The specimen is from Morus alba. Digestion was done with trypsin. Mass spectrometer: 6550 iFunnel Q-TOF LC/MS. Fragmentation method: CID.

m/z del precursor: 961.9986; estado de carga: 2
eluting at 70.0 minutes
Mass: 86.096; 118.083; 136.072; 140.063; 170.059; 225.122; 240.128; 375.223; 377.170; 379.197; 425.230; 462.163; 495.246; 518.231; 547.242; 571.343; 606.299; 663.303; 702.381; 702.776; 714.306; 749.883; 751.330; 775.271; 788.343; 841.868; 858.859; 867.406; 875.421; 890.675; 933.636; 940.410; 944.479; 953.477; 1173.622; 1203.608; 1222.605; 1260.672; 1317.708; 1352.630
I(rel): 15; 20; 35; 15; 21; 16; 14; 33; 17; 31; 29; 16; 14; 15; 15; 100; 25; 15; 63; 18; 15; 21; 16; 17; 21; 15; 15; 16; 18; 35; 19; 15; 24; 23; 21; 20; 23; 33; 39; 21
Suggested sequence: VGYSAQGSGSTLIMPVLDK - 0.90
Mods: none
Bonds covered: 5 of 18
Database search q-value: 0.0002
Neutral mass: 1921.983 Da
Fragment annotation: 86.096 -> immonium L/I, 375.223 -> y3, 571.343 -> y5, 606.299 -> b6, 663.303 -> b7, 702.381 -> y6, 953.477 -> precursor-NH3 2+, 1203.608 -> b13-H2O, 1260.672 -> y12, 1317.708 -> y13, 1352.630 -> b14